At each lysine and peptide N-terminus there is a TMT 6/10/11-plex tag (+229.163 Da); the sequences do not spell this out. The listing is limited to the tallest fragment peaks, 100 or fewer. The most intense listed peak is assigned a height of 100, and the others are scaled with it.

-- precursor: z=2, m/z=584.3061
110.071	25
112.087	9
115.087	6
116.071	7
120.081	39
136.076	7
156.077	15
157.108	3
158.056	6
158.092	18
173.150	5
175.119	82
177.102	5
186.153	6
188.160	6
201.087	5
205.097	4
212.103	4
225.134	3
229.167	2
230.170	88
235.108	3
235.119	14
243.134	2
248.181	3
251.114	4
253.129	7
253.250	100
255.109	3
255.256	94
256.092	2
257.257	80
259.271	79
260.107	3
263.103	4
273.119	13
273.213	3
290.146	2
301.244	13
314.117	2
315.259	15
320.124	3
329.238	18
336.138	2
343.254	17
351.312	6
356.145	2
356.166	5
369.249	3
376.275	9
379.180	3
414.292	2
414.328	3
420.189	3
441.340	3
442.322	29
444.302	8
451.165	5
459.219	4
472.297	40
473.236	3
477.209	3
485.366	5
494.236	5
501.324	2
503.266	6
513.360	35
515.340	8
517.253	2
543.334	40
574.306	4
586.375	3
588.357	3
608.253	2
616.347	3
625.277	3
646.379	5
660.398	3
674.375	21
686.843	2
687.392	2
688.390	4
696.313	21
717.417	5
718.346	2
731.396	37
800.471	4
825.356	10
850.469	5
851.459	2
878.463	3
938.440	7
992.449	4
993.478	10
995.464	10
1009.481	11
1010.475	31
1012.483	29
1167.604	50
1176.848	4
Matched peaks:
230.170 → whole tag
175.119 → y1
1167.604 → prec
472.297 → b2
543.334 → b3
120.081 → Imm-F
731.396 → b5
696.313 → y6
674.375 → b4
158.092 → y1-NH3
343.254 → b1
315.259 → a1
273.119 → y2-NH3
825.356 → y7
112.087 → Imm-R-NH3
515.340 → a3
444.302 → a2
850.469 → a6
494.236 → y4
451.165 → internal MGFD
646.379 → a4
320.124 → internal GFD
157.108 → y1-H2O
477.209 → y4-NH3
420.189 → y3-NH3
260.107 → internal AMG
878.463 → b6
625.277 → y5
608.253 → y5-NH3
336.138 → internal MGF
290.146 → y2
Call: LEAMGFDR (99%)
Mods: only the fixed ones
Elemental formula: C48[13C]4H83N12[15N]O15S
Theoretical neutral mass: 1166.5957 Da
Bonds covered: 7 of 7
Residues the ladder does not order: none

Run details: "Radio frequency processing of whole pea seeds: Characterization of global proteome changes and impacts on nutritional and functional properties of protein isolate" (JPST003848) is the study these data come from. Sample: Lathyrus oleraceus subsp. oleraceus. Recorded for this sample: material: seed protein isolate. The protein sample was treated with trypsin for digestion. Instrument | Q Exactive.